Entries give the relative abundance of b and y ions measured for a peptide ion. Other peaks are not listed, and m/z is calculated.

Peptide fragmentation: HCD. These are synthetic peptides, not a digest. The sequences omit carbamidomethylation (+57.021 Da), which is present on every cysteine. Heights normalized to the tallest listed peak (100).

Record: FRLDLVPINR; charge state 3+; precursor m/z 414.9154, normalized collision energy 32
* 175.119/17% <y_1>
* 250.153/26% <y_4^2+>
* 289.162/9% <y_2>
* 402.246/24% <y_3>
* 499.299/100% <y_4>
* 532.288/94% <b_4>
* 645.372/59% <b_5>
* 744.440/7% <b_6>

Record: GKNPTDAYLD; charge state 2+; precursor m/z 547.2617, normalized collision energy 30
* 134.045/34% <y_1>
* 186.124/25% <b_2>
* 247.129/72% <y_2>
* 300.167/10% <b_3>
* 424.201/7% <b_8^2+>
* 481.229/8% <y_4>
* 613.294/13% <b_6>
* 684.331/40% <b_7>
* 794.357/5% <y_7>
* 847.394/100% <b_8>
* 960.479/10% <b_9>

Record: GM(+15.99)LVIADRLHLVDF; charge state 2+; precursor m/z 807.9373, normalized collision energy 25
* 166.086/3% <y_1>
* 205.064/19% <b_2>
* 281.113/10% <y_2>
* 318.148/33% <b_3>
* 380.182/3% <y_3>
* 417.217/23% <b_4>
* 493.266/10% <y_4>
* 530.301/11% <b_5>
* 561.808/51% <b_10^2+>
* 599.833/3% <y_10^2+>
* 601.338/2% <b_6>
* 618.350/100% <b_11^2+>
* 630.325/13% <y_5>
* 649.367/8% <y_11^2+>
* 667.884/100% <b_12^2+>
* 705.909/12% <y_12^2+>
* 716.365/4% <b_7>
* 725.398/82% <b_13^2+>
* 743.409/3% <y_6>
* 779.427/2% <y_13^2+>
* 872.466/4% <b_8>
* 899.510/9% <y_7>
* 985.550/13% <b_9>
* 1014.537/10% <y_8>
* 1085.574/28% <y_9>
* 1122.609/18% <b_10>
* 1198.658/39% <y_10>
* 1235.693/5% <b_11>
* 1297.726/9% <y_11>
* 1410.810/4% <y_12>

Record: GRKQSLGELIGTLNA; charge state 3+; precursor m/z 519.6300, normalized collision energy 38
* 204.098/47% <y_2>
* 214.130/5% <b_2>
* 364.214/3% <b_7^2+>
* 428.735/33% <b_8^2+>
* 470.283/7% <b_4>
* 485.277/100% <b_9^2+>
* 541.819/35% <b_10^2+>
* 557.315/8% <b_5>
* 570.330/16% <b_11^2+>
* 620.854/12% <b_12^2+>
* 670.399/11% <b_6>
* 727.421/7% <b_7>
* 856.464/37% <b_8>
* 969.548/37% <b_9>
* 1082.632/9% <b_10>
* 1139.653/6% <b_11>
* 1240.701/5% <b_12>

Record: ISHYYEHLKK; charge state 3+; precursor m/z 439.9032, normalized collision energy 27
* 147.113/12% <y_1>
* 201.123/13% <b_2>
* 263.179/7% <y_4^2+>
* 275.208/9% <y_2>
* 327.700/1% <y_5^2+>
* 338.182/6% <b_3>
* 388.292/9% <y_3>
* 409.232/4% <y_6^2+>
* 465.709/10% <b_7^2+>
* 490.764/25% <y_7^2+>
* 501.246/2% <b_4>
* 522.251/2% <b_8^2+>
* 525.351/9% <y_4>
* 559.293/60% <y_8^2+>
* 586.298/7% <b_9^2+>
* 602.809/100% <y_9^2+>
* 654.393/6% <y_5>
* 664.309/2% <b_5>
* 793.352/4% <b_6>
* 817.457/10% <y_6>
* 930.410/6% <b_7>
* 980.520/17% <y_7>
* 1043.495/1% <b_8>